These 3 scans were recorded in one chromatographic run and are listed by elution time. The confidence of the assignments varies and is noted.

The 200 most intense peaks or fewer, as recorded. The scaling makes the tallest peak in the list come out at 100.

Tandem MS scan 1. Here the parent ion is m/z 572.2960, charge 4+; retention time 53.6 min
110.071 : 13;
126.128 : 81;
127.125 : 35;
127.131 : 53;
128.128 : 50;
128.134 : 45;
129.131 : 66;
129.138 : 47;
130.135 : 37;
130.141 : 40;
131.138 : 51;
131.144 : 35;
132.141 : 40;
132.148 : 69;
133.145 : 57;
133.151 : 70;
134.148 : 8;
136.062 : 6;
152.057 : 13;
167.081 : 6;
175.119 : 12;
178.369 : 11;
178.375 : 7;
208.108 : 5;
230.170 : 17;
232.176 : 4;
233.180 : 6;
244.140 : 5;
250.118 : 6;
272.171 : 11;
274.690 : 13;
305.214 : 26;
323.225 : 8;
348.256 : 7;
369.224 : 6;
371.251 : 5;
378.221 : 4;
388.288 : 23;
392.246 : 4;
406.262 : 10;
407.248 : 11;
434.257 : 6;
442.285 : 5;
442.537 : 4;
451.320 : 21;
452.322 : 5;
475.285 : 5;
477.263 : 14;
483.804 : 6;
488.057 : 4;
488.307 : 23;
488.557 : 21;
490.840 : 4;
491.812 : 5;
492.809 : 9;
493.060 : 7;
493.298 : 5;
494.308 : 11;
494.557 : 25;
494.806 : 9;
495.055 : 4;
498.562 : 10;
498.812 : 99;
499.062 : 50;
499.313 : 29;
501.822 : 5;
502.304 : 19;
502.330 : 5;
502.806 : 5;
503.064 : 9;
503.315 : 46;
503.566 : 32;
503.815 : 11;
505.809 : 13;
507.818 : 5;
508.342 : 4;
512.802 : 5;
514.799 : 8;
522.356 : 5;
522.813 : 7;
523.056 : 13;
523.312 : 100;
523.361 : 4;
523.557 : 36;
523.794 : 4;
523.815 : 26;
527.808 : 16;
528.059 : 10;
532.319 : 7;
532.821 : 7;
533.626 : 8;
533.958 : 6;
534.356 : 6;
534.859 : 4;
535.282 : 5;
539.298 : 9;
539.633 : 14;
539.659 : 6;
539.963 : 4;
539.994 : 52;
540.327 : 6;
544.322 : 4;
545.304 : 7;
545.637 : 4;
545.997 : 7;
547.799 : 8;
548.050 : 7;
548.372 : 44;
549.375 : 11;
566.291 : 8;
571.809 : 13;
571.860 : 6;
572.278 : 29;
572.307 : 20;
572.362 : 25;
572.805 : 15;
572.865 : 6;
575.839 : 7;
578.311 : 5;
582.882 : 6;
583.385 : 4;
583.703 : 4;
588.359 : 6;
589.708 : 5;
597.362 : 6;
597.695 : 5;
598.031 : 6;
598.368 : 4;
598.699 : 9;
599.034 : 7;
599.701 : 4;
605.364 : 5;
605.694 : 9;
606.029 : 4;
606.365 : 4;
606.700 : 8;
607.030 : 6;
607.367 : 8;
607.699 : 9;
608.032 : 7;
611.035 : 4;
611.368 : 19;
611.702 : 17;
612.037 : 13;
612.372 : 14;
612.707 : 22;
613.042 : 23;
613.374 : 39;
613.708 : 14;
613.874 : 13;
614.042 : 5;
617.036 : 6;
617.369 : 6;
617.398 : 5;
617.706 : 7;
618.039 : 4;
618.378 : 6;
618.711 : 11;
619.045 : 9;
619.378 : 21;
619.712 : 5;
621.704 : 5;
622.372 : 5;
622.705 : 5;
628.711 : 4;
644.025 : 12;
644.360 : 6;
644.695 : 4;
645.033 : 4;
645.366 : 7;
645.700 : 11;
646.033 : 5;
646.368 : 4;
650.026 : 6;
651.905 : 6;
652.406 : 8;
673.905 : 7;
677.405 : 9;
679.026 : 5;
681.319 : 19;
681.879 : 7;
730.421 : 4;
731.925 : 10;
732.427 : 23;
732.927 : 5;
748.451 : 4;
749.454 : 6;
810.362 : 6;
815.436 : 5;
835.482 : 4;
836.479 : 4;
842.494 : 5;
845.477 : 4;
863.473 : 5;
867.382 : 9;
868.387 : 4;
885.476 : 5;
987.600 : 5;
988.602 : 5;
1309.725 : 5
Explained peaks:
* 451.320 = y1 +K(+304.21)
* 548.372 = y2 +P
* 274.690 = y2^2+
* 490.840 = y3^2+ +K(+304.21)
* 534.356 = y4^2+ +S
* 582.882 = y5^2+ +P
* 406.262 = b1 +(+304.21)-T
* 566.291 = b2 +C(+57.02)
* 681.319 = b3 +D
* 810.362 = b4 +E
* 867.382 = b5 +G
* 617.398 = y6-98^2+
* 305.214 = tag ion
* 126.128 = reporter ion
* 127.125 = reporter ion
* 127.131 = reporter ion
* 128.128 = reporter ion
* 128.134 = reporter ion
* 129.131 = reporter ion
* 129.138 = reporter ion
* 130.135 = reporter ion
* 130.141 = reporter ion
* 131.138 = reporter ion
* 131.144 = reporter ion
* 132.141 = reporter ion
* 132.148 = reporter ion
* 133.145 = reporter ion
* 133.151 = reporter ion
* 134.148 = reporter ion
* 452.322 = y1 isotope
* 534.859 = y4^2+ isotope
* 549.375 = y2 isotope
* 583.385 = y5^2+ isotope
* 868.387 = b5 isotope
Candidate: (+304.21)-TC(+57.02)DEGSS(+79.97)PSK(+304.21)PK(+304.21) isolated at M+1 (confidence 80%); (+304.21)-TC(+57.02)DEGS(+79.97)SPSK(+304.21)PK(+304.21) isolated at M+1 (confidence 5%)
The peaks do not settle the modification site.

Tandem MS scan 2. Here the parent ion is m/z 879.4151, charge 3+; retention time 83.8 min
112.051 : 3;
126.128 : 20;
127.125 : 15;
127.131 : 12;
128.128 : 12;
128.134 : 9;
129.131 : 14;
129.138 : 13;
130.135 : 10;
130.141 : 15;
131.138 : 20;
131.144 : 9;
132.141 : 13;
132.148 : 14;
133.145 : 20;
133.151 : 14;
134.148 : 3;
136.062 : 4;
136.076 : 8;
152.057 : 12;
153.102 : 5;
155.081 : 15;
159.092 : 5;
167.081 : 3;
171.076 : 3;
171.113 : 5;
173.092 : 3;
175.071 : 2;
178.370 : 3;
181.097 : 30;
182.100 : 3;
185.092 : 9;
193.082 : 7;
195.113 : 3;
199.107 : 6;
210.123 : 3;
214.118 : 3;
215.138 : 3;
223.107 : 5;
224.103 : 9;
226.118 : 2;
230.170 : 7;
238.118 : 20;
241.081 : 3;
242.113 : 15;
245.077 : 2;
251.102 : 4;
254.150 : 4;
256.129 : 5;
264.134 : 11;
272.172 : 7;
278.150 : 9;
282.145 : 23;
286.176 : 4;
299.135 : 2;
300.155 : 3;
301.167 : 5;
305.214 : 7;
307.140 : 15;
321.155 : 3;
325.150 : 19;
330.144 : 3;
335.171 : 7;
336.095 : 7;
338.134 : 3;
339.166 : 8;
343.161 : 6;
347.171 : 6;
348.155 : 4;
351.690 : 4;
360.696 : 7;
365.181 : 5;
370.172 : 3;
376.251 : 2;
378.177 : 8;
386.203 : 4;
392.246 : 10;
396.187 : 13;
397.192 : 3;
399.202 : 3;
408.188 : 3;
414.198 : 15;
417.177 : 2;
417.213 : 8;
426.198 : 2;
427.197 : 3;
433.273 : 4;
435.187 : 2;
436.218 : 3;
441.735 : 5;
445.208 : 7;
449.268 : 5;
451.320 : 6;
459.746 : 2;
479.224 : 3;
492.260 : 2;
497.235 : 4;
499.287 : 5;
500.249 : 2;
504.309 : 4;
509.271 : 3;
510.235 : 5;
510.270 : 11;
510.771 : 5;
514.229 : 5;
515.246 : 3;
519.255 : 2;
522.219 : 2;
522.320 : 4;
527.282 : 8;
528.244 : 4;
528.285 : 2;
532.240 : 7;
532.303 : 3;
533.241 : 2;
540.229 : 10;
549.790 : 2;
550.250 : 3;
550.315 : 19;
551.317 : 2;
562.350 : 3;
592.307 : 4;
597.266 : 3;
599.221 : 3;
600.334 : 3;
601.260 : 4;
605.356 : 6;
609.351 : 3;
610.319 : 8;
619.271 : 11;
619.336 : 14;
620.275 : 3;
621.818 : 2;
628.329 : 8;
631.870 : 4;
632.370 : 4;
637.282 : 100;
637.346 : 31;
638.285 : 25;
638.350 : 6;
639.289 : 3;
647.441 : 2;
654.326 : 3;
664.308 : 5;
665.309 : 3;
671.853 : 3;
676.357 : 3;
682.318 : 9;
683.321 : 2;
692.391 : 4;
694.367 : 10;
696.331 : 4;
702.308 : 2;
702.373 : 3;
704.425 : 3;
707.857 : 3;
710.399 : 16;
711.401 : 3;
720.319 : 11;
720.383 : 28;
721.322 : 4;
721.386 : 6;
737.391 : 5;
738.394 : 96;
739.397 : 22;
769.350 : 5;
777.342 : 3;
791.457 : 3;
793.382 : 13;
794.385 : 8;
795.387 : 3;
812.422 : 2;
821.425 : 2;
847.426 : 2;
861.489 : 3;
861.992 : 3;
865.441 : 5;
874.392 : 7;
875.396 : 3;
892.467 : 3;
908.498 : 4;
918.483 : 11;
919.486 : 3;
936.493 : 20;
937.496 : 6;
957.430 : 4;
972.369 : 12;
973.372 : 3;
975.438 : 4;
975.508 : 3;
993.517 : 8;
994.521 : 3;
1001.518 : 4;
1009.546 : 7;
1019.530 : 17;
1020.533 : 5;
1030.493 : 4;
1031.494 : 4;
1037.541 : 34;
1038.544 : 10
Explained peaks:
* 193.082 = y2 +SS
* 540.229 = y5 +PSY
* 637.282 = y6 +P
* 972.369 = y9 +PGT(+79.97)
* 392.246 = b1 +(+304.21)-S
* 449.268 = b2 +G
* 550.315 = b3 +T
* 637.346 = b4 +S
* 738.394 = b5 +T
* 936.493 = b7 +PT
* 1037.541 = b8 +T
* 175.071 = y2-18
* 338.134 = y3-18
* 522.219 = y5-18
* 619.271 = y6-18
* 720.319 = y7-98
* 777.342 = y8-98
* 874.392 = y9-98
* 975.438 = y10-98
* 532.303 = b3-18
* 619.336 = b4-18
* 720.383 = b5-18
* 918.483 = b7-18
* 1019.530 = b8-18
* 522.320 = a3
* 609.351 = a4
* 710.399 = a5
* 908.498 = a7
* 1009.546 = a8
* 155.081 = int PG
* 167.081 = int PS-18
* 171.113 = int TP-28
* 173.092 = int TA
* 181.097 = int TP-18
* 185.092 = int PS
* 195.113 = int PP
* 199.107 = int TP
* 215.138 = int IT
* 223.107 = int SY-28
* 224.103 = int PGS-18
* 238.118 = int TPG-18
* 242.113 = int PGS
* 251.102 = int SY
* 256.129 = int TPG
* 264.134 = int PPS-18
* 282.145 = int PPS
* 286.176 = int TAI
* 300.155 = int TPT
* 330.144 = int PSY-18
* 336.095 = int PGT(+79.97)
* 343.161 = int TPGS
* 348.155 = int PSY
* 414.198 = int PGSTA
* 435.187 = int PSYS
* 445.208 = int PPSY
* 527.282 = int PGSTAI
* 532.240 = int PPSYS
* 136.076 = imm. Y
* 305.214 = tag ion
* 126.128 = reporter ion
* 127.125 = reporter ion
* 127.131 = reporter ion
* 128.128 = reporter ion
* 128.134 = reporter ion
* 129.131 = reporter ion
* 129.138 = reporter ion
* 130.135 = reporter ion
* 130.141 = reporter ion
* 131.138 = reporter ion
* 131.144 = reporter ion
* 132.141 = reporter ion
* 132.148 = reporter ion
* 133.145 = reporter ion
* 133.151 = reporter ion
* 134.148 = reporter ion
* 182.100 = int TP-18 isotope
* 528.285 = int PGSTAI isotope
* 533.241 = int PPSYS isotope
* 551.317 = b3 isotope
* 620.275 = y6-18 isotope
* 638.285 = y6 isotope
* 638.350 = b4 isotope
* 639.289 = y6 2nd isotope
* 711.401 = a5 isotope
* 721.322 = y7-98 isotope
* 721.386 = b5-18 isotope
* 739.397 = b5 isotope
* 875.396 = y9-98 isotope
* 919.486 = b7-18 isotope
* 937.496 = b7 isotope
* 973.372 = y9 isotope
* 1020.533 = b8-18 isotope
* 1038.544 = b8 isotope
Candidate: (+304.21)-SGTSTPTTPGSTAITPGT(+79.97)PPSYSS (confidence 90%); (+304.21)-SGTSTPTTPGSTAIT(+79.97)PGTPPSYSS (confidence 5%)
The peaks do not settle the modification site.
Mass error: +0.3 ppm; Matched intensity: 69%

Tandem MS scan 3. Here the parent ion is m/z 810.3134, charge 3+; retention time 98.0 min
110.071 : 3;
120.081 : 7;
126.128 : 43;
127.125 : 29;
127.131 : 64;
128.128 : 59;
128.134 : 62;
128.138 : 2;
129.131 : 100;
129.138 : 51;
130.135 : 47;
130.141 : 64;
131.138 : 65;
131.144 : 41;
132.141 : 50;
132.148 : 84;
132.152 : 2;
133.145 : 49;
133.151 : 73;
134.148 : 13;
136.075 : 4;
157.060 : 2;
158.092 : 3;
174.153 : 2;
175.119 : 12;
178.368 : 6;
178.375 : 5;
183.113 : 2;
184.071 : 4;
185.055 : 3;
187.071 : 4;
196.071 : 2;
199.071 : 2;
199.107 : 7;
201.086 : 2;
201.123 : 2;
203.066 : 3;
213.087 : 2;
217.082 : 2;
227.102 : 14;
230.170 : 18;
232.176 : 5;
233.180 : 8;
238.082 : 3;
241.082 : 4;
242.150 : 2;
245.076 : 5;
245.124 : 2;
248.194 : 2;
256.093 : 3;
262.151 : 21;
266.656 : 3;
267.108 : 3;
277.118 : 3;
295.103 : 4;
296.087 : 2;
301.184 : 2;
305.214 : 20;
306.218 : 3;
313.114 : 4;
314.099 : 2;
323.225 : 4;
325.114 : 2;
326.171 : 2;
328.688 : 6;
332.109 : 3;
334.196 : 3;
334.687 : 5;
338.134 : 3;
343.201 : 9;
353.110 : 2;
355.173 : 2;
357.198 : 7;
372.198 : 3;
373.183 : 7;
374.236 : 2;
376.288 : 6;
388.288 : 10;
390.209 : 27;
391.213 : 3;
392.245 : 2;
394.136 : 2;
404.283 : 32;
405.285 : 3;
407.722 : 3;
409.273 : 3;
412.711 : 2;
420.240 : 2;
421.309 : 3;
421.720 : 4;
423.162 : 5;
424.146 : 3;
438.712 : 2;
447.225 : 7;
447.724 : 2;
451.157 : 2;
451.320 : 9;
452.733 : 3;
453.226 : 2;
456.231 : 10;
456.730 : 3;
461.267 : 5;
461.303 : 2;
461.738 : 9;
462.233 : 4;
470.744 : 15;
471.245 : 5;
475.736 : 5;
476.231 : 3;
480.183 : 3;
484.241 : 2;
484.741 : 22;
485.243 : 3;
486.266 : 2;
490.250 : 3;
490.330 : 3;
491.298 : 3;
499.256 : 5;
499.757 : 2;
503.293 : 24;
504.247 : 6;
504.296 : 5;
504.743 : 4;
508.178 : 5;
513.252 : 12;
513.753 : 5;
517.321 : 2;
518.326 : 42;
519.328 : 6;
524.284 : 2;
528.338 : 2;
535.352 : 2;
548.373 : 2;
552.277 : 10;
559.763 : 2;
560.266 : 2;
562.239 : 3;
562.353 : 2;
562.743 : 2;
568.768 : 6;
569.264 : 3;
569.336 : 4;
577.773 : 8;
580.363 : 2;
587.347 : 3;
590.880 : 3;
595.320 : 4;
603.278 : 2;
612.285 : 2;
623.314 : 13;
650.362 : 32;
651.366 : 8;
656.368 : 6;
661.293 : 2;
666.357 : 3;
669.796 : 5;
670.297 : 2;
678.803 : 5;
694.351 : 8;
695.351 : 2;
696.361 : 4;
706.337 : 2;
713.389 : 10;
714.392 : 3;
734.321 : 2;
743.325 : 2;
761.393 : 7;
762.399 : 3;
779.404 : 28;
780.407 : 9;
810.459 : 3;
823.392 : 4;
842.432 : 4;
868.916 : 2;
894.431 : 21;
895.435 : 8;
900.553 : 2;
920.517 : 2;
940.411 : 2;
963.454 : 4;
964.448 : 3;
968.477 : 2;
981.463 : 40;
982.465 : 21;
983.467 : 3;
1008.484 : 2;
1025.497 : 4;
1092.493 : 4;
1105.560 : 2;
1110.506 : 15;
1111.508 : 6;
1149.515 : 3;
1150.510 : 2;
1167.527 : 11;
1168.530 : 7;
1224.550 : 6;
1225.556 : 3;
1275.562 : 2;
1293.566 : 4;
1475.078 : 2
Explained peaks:
* 175.119 = y1 +R
* 262.151 = y2 +S
* 390.209 = y3 +Q
* 503.293 = y4 +L
* 650.362 = y5 +F
* 779.404 = y6 +E
* 894.431 = y7 +D
* 981.463 = y8 +S
* 1110.506 = y9 +E
* 1167.527 = y10 +G
* 1224.550 = y11 +G
* 404.283 = b1 +(+304.21)-V
* 518.326 = b2 +N
* 158.092 = y1-17
* 245.124 = y2-17
* 372.198 = y3-18
* 373.183 = y3-17
* 486.266 = y4-17
* 761.393 = y6-18
* 438.712 = y7-18^2+
* 963.454 = y8-18
* 1092.493 = y9-18
* 1149.515 = y10-18
* 1293.566 = y12-98
* 587.347 = b3-98
* 940.411 = b6-98
* 376.288 = a1
* 490.330 = a2
* 185.055 = int SD-18
* 187.071 = int GE
* 199.071 = int ES-18
* 203.066 = int SD
* 217.082 = int ES
* 242.150 = int LQ
* 245.076 = int DE
* 277.118 = int EF
* 314.099 = int ESD-18
* 332.109 = int ESD
* 120.081 = imm. F
* 305.214 = tag ion
* 126.128 = reporter ion
* 127.125 = reporter ion
* 127.131 = reporter ion
* 128.128 = reporter ion
* 128.134 = reporter ion
* 128.138 = reporter ion
* 129.131 = reporter ion
* 129.138 = reporter ion
* 130.135 = reporter ion
* 130.141 = reporter ion
* 131.138 = reporter ion
* 131.144 = reporter ion
* 132.141 = reporter ion
* 132.148 = reporter ion
* 132.152 = reporter ion
* 133.145 = reporter ion
* 133.151 = reporter ion
* 134.148 = reporter ion
* 306.218 = tag ion isotope
* 391.213 = y3 isotope
* 405.285 = b1 isotope
* 504.296 = y4 isotope
* 519.328 = b2 isotope
* 651.366 = y5 isotope
* 762.399 = y6-18 isotope
* 780.407 = y6 isotope
* 895.435 = y7 isotope
* 964.448 = y8-18 isotope
* 982.465 = y8 isotope
* 983.467 = y8 2nd isotope
* 1111.508 = y9 isotope
* 1150.510 = y10-18 isotope
* 1168.530 = y10 isotope
* 1225.556 = y11 isotope
Candidate: (+304.21)-VNS(+79.97)S(+79.97)GES(+79.97)GGESDEFLQSR (confidence 98%)
Mass error: -0.5 ppm; Matched intensity: 73%

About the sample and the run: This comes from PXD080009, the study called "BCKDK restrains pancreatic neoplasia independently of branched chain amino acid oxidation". This one is from Mus musculus. Conditions of this sample: material: pancreas tissue; extract: phosphopeptide enrichment (Fe-NTA). enzyme=trypsin. Which instrument and fragmentation? Orbitrap Fusion Lumos and HCD.